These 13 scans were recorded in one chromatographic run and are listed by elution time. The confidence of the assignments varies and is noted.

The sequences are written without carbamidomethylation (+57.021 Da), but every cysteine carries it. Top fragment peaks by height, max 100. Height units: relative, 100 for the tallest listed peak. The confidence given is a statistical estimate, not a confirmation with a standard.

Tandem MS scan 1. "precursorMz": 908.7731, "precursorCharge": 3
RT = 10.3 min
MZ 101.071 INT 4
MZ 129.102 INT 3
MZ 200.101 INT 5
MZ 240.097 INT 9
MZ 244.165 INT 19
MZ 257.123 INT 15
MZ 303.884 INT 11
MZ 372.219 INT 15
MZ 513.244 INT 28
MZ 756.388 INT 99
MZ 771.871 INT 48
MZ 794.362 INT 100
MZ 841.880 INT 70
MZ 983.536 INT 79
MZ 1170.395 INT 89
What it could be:
#1 NAQQASQQQSASQQQQQVQQQQPK, probability 60%
Annotated peaks:
y6+: 756.388
y8+: 983.536
b5+: 513.244
y2+: 244.165
y3+: 372.219
int. QQ: 257.123
int. AQ: 200.101
immonium Q: 101.071
y1-H2O+: 129.102

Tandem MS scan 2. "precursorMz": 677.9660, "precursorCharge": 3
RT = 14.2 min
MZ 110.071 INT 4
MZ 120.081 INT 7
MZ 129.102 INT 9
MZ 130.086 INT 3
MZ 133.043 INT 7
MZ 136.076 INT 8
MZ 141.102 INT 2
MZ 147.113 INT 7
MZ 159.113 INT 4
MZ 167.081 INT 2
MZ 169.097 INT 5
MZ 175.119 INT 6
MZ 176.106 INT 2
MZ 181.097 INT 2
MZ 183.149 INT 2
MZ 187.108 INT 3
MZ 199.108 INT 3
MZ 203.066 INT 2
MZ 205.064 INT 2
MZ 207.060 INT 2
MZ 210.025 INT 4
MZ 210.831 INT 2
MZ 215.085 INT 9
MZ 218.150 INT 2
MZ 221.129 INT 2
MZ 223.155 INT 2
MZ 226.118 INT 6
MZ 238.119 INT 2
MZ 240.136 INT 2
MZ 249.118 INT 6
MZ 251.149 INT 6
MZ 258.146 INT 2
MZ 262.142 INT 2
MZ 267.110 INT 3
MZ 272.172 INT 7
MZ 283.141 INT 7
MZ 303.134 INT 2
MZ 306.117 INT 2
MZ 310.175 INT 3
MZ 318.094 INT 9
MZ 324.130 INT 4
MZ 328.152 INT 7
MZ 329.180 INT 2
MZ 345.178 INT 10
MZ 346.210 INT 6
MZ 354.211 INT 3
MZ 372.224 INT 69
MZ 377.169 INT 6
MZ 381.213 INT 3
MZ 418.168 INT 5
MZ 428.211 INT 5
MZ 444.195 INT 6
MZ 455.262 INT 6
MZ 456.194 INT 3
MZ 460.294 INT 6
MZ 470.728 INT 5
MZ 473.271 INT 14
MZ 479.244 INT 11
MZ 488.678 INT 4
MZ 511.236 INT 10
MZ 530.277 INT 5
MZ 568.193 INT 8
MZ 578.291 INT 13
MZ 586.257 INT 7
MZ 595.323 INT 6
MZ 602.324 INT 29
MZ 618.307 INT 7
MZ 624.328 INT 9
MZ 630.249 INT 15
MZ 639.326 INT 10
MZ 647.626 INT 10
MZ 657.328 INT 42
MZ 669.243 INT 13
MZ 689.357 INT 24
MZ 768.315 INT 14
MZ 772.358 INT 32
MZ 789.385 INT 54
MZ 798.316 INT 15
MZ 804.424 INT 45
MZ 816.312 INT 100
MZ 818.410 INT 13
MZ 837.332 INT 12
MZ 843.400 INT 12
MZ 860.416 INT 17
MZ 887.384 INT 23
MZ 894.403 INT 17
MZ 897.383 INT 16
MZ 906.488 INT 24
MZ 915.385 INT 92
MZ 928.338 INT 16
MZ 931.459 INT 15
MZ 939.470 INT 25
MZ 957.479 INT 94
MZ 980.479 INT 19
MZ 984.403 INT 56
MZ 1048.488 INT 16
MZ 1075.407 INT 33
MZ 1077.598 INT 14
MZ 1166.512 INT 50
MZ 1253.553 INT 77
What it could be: no peptide assigned

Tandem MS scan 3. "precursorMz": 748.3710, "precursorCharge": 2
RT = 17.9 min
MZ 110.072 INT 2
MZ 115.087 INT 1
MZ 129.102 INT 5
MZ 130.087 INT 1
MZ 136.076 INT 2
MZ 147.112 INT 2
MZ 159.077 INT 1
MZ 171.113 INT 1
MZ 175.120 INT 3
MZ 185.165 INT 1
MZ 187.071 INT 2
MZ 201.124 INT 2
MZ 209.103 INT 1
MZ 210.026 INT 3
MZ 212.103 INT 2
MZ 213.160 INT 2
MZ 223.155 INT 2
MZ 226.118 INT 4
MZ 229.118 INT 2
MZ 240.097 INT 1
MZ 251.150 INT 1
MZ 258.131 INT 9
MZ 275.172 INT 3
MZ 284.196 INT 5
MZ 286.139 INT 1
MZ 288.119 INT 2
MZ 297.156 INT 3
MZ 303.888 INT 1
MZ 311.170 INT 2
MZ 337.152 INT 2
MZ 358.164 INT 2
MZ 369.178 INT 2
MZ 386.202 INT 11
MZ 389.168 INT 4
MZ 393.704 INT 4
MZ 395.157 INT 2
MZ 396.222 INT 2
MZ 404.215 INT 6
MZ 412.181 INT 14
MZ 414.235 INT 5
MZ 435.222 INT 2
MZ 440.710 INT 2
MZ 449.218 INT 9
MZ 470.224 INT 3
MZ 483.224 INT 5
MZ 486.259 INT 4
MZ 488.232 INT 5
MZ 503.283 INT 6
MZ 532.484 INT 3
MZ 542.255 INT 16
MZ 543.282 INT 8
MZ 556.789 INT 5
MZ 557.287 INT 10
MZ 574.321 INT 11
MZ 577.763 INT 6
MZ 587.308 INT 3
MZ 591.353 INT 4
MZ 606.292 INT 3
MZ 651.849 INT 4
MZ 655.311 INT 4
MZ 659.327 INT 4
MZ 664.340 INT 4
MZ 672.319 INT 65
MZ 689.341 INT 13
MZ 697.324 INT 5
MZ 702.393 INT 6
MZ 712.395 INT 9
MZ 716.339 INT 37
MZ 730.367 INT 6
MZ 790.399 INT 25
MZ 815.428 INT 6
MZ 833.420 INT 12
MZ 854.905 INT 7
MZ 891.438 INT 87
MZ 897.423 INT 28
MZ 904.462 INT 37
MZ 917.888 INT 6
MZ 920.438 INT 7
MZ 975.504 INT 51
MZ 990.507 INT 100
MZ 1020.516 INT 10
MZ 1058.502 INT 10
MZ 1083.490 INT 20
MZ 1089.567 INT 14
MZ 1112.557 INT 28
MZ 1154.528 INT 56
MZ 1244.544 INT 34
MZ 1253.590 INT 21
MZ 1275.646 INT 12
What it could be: no confident match

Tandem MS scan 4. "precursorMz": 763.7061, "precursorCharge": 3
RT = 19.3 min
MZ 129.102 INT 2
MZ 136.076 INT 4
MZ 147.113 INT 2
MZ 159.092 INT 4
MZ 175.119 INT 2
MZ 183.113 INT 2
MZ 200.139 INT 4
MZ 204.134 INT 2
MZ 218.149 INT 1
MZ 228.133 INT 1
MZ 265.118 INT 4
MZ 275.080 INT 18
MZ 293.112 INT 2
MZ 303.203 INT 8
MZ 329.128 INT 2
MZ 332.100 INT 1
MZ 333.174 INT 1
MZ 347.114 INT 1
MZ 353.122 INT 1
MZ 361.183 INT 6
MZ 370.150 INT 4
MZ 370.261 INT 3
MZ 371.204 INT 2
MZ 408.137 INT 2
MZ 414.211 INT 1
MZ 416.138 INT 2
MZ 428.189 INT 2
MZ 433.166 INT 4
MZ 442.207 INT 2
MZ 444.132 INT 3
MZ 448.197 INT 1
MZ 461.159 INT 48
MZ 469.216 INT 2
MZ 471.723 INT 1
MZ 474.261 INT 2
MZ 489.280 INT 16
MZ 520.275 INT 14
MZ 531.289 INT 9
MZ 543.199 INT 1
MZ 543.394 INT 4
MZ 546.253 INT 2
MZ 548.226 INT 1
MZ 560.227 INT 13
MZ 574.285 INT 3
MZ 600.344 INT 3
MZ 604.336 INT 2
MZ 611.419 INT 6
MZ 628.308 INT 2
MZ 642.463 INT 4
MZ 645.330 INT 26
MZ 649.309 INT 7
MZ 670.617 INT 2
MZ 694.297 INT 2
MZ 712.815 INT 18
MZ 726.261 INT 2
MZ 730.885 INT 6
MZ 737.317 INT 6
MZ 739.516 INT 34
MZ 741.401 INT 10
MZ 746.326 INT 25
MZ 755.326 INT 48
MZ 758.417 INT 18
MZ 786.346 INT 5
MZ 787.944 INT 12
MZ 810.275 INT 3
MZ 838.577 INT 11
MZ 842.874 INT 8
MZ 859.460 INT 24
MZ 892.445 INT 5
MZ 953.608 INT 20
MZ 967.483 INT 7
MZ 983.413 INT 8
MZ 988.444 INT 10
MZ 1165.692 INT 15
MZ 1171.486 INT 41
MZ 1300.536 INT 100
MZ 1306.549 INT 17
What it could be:
#1 VTLYQLSPCTETHRPDESR, probability 70%
Annotated peaks:
y16++: 988.444
y14++: 842.874
b15++: 892.445
y13++: 786.346
immonium Y: 136.076
y1+: 175.119
y11++: 694.297
b2-H2O+: 183.113

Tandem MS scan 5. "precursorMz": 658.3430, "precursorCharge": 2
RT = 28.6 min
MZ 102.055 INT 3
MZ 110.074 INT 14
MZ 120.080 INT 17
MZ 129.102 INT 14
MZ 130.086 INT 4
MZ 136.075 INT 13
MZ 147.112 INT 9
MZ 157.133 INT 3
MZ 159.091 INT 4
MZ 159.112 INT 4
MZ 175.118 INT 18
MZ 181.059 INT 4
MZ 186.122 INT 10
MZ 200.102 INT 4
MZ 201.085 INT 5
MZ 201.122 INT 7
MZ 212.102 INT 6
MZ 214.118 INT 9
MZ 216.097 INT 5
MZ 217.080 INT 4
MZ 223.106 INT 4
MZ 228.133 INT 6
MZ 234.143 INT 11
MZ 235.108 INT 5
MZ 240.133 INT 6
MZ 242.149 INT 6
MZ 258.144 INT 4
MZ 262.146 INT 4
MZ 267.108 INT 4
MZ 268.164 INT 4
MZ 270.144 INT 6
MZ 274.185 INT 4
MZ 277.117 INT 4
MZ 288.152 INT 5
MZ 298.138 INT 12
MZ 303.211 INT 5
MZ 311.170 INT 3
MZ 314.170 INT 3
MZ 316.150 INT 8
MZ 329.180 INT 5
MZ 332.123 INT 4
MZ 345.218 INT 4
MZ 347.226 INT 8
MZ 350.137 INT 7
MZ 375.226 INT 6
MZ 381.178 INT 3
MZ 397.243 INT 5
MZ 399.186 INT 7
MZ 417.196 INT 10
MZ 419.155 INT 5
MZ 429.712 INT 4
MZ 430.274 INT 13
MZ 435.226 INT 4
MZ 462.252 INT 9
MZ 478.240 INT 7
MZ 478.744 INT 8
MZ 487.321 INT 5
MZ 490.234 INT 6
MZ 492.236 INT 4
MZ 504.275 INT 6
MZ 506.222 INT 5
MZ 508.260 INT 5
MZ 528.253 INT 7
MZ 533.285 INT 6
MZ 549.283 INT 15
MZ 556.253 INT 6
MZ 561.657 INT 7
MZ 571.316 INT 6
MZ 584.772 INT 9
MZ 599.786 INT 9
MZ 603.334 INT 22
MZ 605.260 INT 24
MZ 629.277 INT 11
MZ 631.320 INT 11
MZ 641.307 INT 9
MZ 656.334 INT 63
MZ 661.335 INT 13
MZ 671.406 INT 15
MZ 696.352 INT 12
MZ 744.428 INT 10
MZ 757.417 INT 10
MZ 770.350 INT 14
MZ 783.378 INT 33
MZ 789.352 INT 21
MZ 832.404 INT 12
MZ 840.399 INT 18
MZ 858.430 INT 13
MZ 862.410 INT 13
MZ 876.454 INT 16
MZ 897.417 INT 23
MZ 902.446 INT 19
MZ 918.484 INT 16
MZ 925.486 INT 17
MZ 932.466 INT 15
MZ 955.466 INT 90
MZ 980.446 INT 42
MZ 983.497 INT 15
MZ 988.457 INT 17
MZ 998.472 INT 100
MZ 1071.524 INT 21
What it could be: no confident match

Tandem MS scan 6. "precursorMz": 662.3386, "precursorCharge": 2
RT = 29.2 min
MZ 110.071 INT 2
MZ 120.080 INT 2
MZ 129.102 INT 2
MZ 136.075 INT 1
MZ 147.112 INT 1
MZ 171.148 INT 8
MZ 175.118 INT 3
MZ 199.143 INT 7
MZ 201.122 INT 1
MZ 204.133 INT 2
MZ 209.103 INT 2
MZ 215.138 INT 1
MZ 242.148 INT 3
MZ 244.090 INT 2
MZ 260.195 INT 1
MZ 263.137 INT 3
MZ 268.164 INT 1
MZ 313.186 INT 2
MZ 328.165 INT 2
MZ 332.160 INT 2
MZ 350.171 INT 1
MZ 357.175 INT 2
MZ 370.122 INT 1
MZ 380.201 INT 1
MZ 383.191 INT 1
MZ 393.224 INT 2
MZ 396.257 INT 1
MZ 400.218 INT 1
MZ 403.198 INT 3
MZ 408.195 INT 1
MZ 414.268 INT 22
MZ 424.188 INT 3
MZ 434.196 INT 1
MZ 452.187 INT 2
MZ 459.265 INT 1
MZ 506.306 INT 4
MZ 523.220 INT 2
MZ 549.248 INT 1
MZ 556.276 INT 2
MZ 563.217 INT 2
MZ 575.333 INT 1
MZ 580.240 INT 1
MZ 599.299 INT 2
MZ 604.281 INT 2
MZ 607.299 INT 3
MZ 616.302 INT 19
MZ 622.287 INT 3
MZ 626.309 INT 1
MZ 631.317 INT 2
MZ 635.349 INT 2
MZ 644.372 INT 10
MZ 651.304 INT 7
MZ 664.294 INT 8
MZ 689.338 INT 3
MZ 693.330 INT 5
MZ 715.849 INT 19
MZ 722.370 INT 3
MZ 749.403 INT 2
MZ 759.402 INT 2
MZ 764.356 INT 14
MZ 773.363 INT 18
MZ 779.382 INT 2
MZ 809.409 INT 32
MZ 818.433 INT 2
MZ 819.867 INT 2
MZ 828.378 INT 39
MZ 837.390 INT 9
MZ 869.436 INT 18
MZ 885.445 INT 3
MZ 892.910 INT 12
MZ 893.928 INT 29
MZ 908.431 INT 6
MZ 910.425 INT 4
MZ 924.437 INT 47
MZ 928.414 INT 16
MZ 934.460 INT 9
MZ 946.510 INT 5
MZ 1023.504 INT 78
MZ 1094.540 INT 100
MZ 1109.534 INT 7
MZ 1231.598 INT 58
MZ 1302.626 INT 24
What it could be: no reliable match

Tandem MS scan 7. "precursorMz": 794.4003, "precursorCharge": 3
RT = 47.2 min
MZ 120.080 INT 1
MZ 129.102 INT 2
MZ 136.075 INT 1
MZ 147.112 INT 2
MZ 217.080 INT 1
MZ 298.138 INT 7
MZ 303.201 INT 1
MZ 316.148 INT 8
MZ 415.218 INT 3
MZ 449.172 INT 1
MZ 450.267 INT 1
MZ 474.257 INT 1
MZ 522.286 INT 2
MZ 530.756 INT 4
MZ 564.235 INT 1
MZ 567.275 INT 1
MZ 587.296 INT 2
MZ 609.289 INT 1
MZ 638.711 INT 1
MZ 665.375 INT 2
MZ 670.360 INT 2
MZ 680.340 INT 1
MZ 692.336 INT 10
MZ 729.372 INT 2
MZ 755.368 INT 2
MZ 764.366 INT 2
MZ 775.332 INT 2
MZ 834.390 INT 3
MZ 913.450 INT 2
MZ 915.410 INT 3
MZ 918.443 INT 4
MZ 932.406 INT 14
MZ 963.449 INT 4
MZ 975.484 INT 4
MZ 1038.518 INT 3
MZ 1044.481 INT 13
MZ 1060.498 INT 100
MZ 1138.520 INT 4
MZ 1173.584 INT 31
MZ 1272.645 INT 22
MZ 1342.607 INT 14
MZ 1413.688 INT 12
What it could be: no reliable match

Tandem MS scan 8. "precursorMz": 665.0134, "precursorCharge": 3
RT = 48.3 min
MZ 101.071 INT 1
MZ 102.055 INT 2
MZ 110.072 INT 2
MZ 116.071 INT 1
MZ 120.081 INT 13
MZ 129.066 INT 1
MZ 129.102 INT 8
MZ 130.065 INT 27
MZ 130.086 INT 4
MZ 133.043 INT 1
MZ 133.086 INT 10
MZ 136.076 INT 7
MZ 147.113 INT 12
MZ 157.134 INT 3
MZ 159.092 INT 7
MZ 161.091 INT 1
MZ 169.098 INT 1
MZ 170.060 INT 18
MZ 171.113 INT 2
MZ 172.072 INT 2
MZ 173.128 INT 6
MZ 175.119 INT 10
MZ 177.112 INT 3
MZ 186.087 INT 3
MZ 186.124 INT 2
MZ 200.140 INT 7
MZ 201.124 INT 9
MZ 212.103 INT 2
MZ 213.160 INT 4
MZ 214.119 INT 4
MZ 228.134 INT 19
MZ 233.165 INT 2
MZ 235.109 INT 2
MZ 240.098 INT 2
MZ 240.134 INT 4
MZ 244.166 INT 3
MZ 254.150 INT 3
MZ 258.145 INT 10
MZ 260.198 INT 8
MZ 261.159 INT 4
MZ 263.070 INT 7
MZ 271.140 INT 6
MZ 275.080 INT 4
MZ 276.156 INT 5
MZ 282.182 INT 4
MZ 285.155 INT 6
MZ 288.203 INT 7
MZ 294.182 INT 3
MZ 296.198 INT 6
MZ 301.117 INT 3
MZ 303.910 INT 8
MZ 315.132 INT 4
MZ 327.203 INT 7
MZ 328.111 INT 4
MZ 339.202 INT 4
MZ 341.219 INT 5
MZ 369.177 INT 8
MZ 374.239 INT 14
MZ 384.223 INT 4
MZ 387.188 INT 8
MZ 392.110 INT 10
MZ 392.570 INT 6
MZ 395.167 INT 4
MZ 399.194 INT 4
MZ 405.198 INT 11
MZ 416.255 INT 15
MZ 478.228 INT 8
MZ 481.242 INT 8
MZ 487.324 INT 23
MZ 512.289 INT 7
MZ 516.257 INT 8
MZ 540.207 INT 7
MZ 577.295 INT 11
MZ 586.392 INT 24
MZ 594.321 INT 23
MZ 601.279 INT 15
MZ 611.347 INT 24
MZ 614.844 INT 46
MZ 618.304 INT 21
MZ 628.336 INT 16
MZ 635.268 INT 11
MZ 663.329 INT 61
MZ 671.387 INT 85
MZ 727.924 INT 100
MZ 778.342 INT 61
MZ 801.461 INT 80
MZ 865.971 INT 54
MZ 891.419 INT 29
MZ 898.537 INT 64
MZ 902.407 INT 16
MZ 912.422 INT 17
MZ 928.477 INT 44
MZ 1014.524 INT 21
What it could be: not identified

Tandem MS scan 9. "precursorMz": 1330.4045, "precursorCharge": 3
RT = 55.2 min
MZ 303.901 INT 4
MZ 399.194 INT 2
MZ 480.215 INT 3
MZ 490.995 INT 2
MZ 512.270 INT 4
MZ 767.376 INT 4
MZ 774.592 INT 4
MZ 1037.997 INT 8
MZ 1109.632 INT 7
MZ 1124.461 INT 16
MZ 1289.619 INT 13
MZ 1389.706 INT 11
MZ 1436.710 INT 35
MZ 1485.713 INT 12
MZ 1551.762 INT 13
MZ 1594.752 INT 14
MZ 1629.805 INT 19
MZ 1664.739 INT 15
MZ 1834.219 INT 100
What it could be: unidentified

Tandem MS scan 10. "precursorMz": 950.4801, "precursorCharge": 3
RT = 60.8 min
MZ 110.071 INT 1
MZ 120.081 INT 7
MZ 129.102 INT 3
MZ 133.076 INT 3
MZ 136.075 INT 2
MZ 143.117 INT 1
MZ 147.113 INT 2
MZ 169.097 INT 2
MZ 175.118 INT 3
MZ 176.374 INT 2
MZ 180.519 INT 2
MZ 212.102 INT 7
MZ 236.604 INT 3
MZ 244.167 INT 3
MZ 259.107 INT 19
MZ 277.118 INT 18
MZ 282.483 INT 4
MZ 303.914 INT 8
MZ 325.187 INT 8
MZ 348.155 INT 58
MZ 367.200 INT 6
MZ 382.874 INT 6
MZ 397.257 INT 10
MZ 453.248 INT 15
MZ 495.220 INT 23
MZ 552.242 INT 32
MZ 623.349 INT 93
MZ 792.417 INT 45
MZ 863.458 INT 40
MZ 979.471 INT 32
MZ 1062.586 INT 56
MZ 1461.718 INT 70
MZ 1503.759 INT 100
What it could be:
#1 [Acetyl]-SFAFGIPNIQDNPTGWGPVSVPEHLK, probability 90%
Annotated peaks:
y5+: 623.349
b3+: 348.155
y10+: 1062.586
y7-NH3+: 792.417
b5+: 552.242
b4+: 495.220
b2-H2O+: 259.107
b2+: 277.118
int. PNIQ: 453.248
y3+: 397.257
int. IPN: 325.187
int. PN: 212.102
immonium F: 120.081
y1-H2O+: 129.102
y1+: 147.113
immonium H: 110.071

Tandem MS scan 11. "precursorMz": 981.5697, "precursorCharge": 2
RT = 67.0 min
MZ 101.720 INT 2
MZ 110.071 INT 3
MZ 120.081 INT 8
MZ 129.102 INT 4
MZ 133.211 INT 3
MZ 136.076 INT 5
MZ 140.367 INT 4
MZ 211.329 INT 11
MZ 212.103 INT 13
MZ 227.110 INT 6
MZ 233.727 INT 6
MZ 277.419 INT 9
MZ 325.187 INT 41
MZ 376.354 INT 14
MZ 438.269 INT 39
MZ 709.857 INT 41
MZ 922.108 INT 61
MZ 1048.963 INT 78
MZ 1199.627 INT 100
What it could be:
#1 LLPNLLVVYFTEIGATAK, probability 35%
Annotated peaks:
y11+: 1199.627
int. LPN: 325.187
b4+: 438.269
immonium F: 120.081
immonium Y: 136.076
y1-H2O+: 129.102

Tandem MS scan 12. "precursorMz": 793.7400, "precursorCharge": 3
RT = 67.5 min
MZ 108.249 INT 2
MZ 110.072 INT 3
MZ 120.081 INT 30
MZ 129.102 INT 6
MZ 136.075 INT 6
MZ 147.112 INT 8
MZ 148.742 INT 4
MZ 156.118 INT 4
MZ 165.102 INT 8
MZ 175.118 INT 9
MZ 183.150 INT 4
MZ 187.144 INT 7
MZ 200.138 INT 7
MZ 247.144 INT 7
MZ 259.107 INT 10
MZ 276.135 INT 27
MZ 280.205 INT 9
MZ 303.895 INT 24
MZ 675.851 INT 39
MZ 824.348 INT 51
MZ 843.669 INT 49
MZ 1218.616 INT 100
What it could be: no reliable match

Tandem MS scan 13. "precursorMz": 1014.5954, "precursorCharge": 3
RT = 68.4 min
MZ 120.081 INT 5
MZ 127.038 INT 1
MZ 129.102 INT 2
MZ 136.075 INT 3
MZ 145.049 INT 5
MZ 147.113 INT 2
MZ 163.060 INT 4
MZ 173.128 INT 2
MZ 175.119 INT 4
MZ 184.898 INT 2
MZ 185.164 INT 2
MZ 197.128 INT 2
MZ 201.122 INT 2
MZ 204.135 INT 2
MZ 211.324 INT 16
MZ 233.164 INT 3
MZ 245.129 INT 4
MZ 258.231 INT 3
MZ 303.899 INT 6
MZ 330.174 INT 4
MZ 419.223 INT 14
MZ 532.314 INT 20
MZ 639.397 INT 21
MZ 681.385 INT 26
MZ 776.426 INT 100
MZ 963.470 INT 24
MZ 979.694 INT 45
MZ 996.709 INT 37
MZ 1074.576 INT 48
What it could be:
#1 SIPDKGIGILAVLLFFIGLGLQPFLSQGK, probability 90%
Annotated peaks:
y7+: 776.426
y10+: 1074.576
b13++: 639.397
y5+: 532.314
y4+: 419.223
immonium F: 120.081
int. PF: 245.129
y1-H2O+: 129.102
y2+: 204.135
b2+: 201.122
a2+: 173.128
y1+: 147.113

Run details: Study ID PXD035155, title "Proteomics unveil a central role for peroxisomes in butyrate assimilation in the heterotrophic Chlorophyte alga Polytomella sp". Organism(s): Polytomella sp. SAG 198.80. Recorded for this sample: strain: SAG 198.80; material: cells; medium: HAP medium with acetate (1 gC/L); time: exponential growth phase. Protease: trypsin. The data come from Q Exactive HF.